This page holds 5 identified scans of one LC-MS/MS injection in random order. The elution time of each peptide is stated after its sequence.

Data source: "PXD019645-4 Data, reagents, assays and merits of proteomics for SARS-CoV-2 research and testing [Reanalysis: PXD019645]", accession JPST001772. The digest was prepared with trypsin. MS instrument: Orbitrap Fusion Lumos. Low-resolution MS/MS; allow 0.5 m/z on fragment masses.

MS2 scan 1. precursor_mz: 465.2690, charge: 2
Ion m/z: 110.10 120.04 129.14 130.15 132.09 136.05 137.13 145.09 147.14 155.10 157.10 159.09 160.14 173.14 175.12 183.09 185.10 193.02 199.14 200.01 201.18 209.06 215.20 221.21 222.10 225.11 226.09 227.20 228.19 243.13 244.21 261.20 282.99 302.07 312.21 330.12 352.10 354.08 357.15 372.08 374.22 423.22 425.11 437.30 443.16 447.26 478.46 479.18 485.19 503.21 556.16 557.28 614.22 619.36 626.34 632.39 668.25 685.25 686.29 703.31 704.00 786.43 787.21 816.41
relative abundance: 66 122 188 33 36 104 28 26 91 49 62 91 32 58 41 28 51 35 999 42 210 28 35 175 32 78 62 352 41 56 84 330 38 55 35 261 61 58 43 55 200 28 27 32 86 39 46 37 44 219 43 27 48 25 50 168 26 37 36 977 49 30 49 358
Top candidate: LLAEELNK
Assignment confidence: 99%
Not ruled out: n/a
Peak identities: 129.14: y1-H2O, 147.14: y1, 199.14: a2, 227.20: b2, 244.21: y2-NH3, 261.20: y2, 374.22: y3, 485.19: y4-H2O, 503.21: y4, 614.22: y5-H2O, 632.39: y5, 703.31: y6, 816.41: y7
RT (min): 7.3

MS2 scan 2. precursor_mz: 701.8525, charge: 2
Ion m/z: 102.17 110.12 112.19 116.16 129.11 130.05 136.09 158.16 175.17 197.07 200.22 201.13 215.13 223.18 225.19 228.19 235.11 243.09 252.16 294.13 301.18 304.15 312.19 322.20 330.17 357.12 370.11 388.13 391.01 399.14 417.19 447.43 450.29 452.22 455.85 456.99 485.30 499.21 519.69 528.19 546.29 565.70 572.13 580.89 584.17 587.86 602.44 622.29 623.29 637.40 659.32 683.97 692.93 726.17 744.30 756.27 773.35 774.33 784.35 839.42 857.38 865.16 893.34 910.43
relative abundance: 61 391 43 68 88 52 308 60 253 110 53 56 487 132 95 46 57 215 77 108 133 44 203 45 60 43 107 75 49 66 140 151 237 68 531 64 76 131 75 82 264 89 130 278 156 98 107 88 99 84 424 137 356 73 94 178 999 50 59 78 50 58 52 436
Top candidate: ELSYHNLELER
Assignment confidence: 99%
Not ruled out: n/a
Peak identities: 110.12: imm. H, 136.09: imm. Y, 175.17: y1, 215.13: a2, 225.19: b2-H2O, 243.09: b2, 304.15: y2, 312.19: b3-H2O, 399.14: y3-H2O, 417.19: y3, 455.85: y7++, 528.19: y4-H2O or y8-H2O++, 546.29: y4, 580.89: y9++, 637.40: y10++, 659.32: y5, 692.93: precursor-H2O++, 744.30: b6, 773.35: y6, 774.33: y6 isotope, 839.42: b7-H2O, 857.38: b7, 893.34: y7-NH3, 910.43: y7
RT (min): 8.4

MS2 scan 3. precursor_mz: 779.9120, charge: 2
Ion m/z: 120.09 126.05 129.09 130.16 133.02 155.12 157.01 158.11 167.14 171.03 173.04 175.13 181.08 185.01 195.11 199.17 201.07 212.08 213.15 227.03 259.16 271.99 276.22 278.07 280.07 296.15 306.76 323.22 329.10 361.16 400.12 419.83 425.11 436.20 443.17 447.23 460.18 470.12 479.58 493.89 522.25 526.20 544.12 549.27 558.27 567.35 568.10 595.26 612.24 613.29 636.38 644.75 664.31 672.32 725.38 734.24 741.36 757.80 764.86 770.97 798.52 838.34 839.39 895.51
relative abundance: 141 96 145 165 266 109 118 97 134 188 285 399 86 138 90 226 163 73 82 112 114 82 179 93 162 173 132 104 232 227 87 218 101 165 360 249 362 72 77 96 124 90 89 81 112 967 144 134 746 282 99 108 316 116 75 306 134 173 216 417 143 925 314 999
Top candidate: SLC(cam)FRPGPALPSTR
Assignment confidence: 99%
Not ruled out: n/a
Peak identities: 120.09: imm. F, 173.04: a2, 175.13: y1, 201.07: b2, 259.16: y2-NH3, 276.22: y2, 361.16: b3, 460.18: y4, 636.38: a5, 664.31: b5, 741.36: y7, 770.97: precursor-H2O++, 798.52: y8, 895.51: y9
RT (min): 8.8

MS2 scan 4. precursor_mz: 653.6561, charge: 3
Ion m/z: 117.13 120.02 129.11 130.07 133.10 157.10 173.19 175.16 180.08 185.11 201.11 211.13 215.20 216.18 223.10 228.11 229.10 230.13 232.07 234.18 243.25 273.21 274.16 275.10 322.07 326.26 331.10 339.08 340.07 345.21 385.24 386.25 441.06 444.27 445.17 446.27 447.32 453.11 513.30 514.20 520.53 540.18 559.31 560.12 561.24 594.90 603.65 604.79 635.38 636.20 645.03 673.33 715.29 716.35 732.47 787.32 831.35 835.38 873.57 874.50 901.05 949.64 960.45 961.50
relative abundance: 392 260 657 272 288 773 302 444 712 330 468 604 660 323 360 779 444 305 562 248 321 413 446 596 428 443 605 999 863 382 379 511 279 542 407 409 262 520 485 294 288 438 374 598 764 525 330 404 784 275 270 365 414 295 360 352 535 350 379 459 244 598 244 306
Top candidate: (pyro)-QFKGLC(cam)YFTNGTERVR
Assignment confidence: 99%
Not ruled out: n/a
Peak identities: 120.02: imm. F, 157.10: y1-H2O, 175.16: y1, 274.16: y2, 441.06: b7++, 444.27: b4, 540.18: y9++, 559.31: y4, 787.32: y13++, 831.35: y7
RT (min): 8.6

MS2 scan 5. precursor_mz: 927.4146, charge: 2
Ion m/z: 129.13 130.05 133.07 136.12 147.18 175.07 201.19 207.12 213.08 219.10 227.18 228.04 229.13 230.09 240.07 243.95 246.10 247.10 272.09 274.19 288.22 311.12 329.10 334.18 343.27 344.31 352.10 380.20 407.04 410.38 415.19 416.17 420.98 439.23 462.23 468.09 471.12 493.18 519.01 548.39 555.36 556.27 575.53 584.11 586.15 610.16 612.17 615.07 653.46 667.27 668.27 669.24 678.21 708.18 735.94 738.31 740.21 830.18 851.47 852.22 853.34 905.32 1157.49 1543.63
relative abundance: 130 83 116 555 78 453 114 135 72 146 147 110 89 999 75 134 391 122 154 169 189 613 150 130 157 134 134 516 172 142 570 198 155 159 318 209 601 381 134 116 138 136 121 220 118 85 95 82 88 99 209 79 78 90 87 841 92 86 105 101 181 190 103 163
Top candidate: YM(ox)C(cam)ILSGC(cam)DYLSSLR
Assignment confidence: 99%
Not ruled out: n/a
Peak identities: 175.07: y1, 288.22: y2, 311.12: b2, 462.23: y4, 471.12: b3, 575.53: y5, 584.11: b4, 738.31: y6, 853.34: y7, 1157.49: y10, 1543.63: y13
RT (min): 13.1